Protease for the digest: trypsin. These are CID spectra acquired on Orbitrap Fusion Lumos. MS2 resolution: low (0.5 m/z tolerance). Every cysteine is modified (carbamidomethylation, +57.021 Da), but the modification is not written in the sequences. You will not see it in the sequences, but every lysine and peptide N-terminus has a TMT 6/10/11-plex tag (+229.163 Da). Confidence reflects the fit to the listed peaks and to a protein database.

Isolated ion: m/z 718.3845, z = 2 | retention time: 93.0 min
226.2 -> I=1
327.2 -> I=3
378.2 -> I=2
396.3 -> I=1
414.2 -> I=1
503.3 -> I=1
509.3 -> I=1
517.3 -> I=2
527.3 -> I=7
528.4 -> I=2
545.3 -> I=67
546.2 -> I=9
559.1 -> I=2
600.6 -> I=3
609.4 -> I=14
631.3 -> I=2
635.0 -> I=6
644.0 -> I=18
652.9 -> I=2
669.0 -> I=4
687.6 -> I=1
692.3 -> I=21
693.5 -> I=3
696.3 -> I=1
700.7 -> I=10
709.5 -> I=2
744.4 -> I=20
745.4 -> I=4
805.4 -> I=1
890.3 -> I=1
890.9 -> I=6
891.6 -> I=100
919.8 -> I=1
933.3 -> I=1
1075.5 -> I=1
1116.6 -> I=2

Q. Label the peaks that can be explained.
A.
ion	m/z
y5	545.3
y6	692.3
b4	631.3
b5	744.4
b6	891.6
b8	1116.6
y5-H2O	527.3
y5-H2O isotope	528.4
y5 isotope	546.2
y6 isotope	693.5
b5 isotope	745.4

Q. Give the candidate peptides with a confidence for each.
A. DTANLFPQTSL
Conf.: high

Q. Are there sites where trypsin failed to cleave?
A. Count: 0.

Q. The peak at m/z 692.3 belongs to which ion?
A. m/z 692.3 is y6: the last 6 residues (FPQTSL), charge 1+.

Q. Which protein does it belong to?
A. Ceruloplasmin (CP, P00450), residues 673 to 683.

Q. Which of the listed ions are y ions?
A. y5 and y6.